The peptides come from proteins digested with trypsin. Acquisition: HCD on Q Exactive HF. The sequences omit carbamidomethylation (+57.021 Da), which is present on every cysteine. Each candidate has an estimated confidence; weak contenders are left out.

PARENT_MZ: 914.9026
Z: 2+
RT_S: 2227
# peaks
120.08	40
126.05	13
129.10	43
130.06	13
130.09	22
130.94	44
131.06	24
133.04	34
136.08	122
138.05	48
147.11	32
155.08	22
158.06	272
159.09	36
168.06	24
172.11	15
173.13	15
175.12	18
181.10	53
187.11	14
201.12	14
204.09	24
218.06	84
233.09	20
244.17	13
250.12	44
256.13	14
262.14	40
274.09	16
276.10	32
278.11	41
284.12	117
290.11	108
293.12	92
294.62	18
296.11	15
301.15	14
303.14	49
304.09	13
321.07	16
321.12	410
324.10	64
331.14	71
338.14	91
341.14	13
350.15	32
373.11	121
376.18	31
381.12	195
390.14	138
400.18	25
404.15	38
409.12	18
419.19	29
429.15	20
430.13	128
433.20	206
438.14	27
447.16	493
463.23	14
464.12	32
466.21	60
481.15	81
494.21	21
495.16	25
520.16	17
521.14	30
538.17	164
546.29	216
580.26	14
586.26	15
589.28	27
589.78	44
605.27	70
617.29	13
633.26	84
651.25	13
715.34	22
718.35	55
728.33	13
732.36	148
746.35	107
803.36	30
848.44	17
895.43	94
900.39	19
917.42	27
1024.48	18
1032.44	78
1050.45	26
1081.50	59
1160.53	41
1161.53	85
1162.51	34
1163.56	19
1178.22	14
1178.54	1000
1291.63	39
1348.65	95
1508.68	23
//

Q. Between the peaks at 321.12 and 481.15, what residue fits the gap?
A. A gap of 160.03 fits cysteine (C) with carbamidomethylation, residue mass 160.03.

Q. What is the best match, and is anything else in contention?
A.
1) (+43.01)-NYCGLPGEYWLGNDK 85%

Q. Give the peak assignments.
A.
y1: 147.11
y2: 262.14
y3: 376.18
y4: 433.20
y5: 546.29
y6: 732.36
y7: 895.43
y9: 1081.50
y10: 1178.54
y10++: 589.78
y11: 1291.63
y12: 1348.65
y13: 1508.68
b1: 158.06
b2: 321.12
b3: 481.15
b4: 538.17
b5: 651.25
y1-H2O: 129.10
y1-NH3: 130.09
y6-NH3: 715.34
y10-H2O: 1160.53
y10-NH3: 1161.53
b2-NH3: 304.09
b3-NH3: 464.12
b4-H2O: 520.16
b4-NH3: 521.14
a1: 130.06
a2: 293.12
internal PG: 155.08
internal CG: 218.06
internal PGE: 284.12
internal YC-CO: 296.11
internal YC: 324.10
internal CGL: 331.14
internal YW: 350.15
internal YCG: 381.12
internal LGND: 400.18
internal YWL: 463.23
internal YCGL: 494.21
internal PGEYW: 633.26
internal PGEYWL: 746.35
immonium C(cam): 133.04
immonium Y: 136.08
immonium W: 159.09